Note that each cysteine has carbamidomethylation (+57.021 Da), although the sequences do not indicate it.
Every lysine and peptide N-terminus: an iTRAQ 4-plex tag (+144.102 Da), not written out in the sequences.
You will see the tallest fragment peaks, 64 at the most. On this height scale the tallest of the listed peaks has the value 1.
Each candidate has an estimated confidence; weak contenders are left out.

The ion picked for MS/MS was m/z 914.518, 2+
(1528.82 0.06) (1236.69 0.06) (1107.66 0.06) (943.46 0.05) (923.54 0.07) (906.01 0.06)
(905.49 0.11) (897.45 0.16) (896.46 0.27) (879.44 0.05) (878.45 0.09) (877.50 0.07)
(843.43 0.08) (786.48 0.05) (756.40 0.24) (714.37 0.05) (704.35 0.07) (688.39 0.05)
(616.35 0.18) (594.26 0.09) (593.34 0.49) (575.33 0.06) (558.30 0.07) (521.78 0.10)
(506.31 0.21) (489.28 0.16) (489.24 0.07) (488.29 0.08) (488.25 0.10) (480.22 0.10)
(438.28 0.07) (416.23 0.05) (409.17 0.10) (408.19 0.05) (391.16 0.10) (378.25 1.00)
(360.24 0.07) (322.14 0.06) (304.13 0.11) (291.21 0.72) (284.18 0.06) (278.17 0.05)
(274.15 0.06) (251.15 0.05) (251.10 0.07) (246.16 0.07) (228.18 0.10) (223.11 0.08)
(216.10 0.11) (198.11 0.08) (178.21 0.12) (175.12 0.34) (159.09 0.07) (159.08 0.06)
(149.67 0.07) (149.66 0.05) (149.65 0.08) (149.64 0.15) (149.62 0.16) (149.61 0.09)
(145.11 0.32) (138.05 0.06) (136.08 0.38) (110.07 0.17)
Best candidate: RYQEALHLGSQLLR
P(correct): 90%
Modified residues: only the fixed ones; Chemical formula: C78[13C]3H134N25[15N]O22; Monoisotopic mass: 1827.0237 Da; Backbone bonds with an ion: 6 of 13; Organism: Mus musculus; Neutral mass: 1827.021 Da; Order taken from the database: R1-Q3, A5-L6, L8-Q11
Fragment assignments:
  110.07 immonium H
  136.08 immonium Y
  145.11 tag ion
  175.12 y1+
  521.78 b7++
  704.35 b4-NH3+
  714.37 b11++
  786.48 y7+
  877.50 a6+
  905.49 b6+
  906.01 precursor-NH3++
  923.54 y8+
  1107.66 y10+
  1236.69 y11+

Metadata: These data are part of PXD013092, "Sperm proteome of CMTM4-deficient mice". Source species: Mus musculus. Conditions of this sample: material: sperm; itraq mix: Cmtm4 knockout and wild type. Peptides were generated by digestion with trypsin. Instrument = Q Exactive.